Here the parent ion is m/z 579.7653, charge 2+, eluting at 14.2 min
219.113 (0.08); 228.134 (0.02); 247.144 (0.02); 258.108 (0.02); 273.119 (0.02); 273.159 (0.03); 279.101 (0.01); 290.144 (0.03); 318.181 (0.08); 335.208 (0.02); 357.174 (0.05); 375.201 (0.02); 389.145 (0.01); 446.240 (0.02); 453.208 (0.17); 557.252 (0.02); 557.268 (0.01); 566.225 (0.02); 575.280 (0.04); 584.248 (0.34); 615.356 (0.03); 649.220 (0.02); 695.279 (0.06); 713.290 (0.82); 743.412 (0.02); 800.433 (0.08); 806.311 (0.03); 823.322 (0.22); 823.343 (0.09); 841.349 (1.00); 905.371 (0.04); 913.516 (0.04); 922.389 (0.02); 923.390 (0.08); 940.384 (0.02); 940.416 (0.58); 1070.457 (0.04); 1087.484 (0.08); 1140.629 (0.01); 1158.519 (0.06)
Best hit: AFVQEMYDR
P(correct): 0.99
Modifications: none
Elemental formula: C51H75N13O16S
Monoisotopic mass: 1157.5175 Da
Precursor mass error: -1.3 ppm
Matched intensity: 85%
Bond coverage: 7 of 8
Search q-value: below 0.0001
Source protein: Anaerobic ribonucleoside-triphosphate reductase (Amuc_0862, B2UQG0)
Protein's organism: Akkermansia muciniphila
Measured neutral mass: 1157.516 Da
Order taken from the database: D8-R9
Fragment ions: 290.144 = y2; 453.208 = y3; 584.248 = y4; 713.290 = y5; 841.349 = y6; 940.416 = y7; 1087.484 = y8; 219.113 = b2; 318.181 = b3; 446.240 = b4; 575.280 = b5; 273.119 = y2-NH3; 695.279 = y5-H2O; 823.343 = y6-H2O; 923.390 = y7-NH3; 1070.457 = y8-NH3; 557.268 = b5-H2O; 1158.519 = parent; 228.134 = internal-VQ; 258.108 = internal-QE; 357.174 = internal-VQE; 375.201 = internal-FVQ; 389.145 = internal-QEM
Likely interfering peptide: VFIGQGQAIAR (2+), giving 247.144 = b2; 615.356 = y6; 743.412 = y7; 800.433 = y8; 913.516 = y9

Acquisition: The sample was taken from Akkermansia muciniphila ATCC BAA-835. Experimental condition: strain: ATCC BAA-835; treatment: monoculture; medium: BHI base medium; material: cell pellet; time: 24 h. Proteolysis was carried out with trypsin. Instrument = timsTOF Pro.